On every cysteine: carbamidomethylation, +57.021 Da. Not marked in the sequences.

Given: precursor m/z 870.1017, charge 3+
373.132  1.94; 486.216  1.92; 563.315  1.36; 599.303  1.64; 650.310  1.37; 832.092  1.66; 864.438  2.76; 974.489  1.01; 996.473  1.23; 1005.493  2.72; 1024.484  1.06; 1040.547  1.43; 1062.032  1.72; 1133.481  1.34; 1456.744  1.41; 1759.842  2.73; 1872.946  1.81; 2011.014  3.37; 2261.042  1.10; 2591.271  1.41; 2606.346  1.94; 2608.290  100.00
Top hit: DEQLLHLSSELESSHNQVQSISK
Match probability: 90%
Elemental formula: C109H178N32O42 | Precursor error: +2.2 ppm | Matched intensity: 89% | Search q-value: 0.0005 | From protein: Golgb1 protein (Golgb1, B2RWW2) | Protein's organism: Mus musculus | Precursor neutral mass: 2607.283 Da | Stretches of unproven order: D1-Q3, S8-E10, L11-S14, H15-K23
Fragment annotation: b3 at 373.132; b4 at 486.216; b5 at 599.303; p-NH3+++ at 864.438; y18-H2O++ at 996.473; y18++ at 1005.493; y9 at 1040.547; y19++ at 1062.032; y13 at 1456.744; y16 at 1759.842; y17 at 1872.946; p at 2608.290

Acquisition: This sample is of Mus musculus origin. Sample details: material: sperm from caudal epididymis; time: 8 weeks old; multiplexed genotypes: Tmem232 knockout and wild type. Peptides were produced with trypsin as the protease. Instrument: timsTOF Pro. Processing: isotope clusters collapsed and converted to charge 1; other peaks left as measured.